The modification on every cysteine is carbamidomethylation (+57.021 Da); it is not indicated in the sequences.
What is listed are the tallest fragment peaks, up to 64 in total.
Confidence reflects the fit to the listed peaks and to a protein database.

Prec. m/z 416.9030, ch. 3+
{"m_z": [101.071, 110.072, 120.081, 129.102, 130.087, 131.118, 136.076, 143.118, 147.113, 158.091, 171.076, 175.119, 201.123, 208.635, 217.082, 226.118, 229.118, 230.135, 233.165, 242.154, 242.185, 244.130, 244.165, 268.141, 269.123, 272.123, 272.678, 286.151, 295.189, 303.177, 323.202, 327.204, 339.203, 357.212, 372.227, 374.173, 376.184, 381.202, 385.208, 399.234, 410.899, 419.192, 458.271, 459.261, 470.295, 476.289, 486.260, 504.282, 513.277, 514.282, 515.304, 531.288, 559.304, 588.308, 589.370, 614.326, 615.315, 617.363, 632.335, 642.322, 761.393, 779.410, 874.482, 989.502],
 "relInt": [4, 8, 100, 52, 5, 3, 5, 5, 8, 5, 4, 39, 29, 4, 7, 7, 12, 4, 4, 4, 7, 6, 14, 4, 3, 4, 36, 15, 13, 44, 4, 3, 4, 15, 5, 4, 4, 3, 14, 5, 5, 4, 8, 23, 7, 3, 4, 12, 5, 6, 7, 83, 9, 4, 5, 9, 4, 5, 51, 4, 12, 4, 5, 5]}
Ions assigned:
175.119 y1+ +R
303.177 y2+ +Q
208.635 y3++ +L
531.288 y4+ +D
632.335 y5+ +T
779.410 y6+ +F
242.185 b2+ +LK
357.212 b3+ +D
470.295 b4+ +L
617.363 b5+ +F
158.091 y1-NH3+
286.151 y2-NH3+
399.234 y3-NH3+
513.277 y4-H2O+
614.326 y5-H2O+
615.315 y5-NH3+
761.393 y6-H2O+
381.202 y6-H2O++
874.482 y7-H2O+
989.502 y8-H2O+
559.304 y9-H2O++
339.203 b3-H2O+
589.370 a5+
410.899 precursor-H2O+++
201.123 internal-DL-CO
217.082 internal-TD
229.118 internal-DL
244.130 internal-KD
376.184 internal-DLF
504.282 internal-KDLF
101.071 Imm-Q
120.081 Imm-F
Leading candidate: LKDLFTDLQR
ID confidence: firm
PTMs: none; Theoretical neutral mass: 1247.6874 Da; Precursor error: -0.2 ppm; Matched intensity: 65%; Bond coverage: 8 of 9; Taxon: Mus musculus; Observed mass: 1247.687 Da; Order not shown by the fragments: L1-K2

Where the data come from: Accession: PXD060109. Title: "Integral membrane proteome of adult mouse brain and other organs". The sample is from Mus musculus. Conditions of this sample: genotype: wild type; material: lung; extract: integral membrane fraction (carbonate-extracted); time: adult. Proteolytic enzyme: trypsin.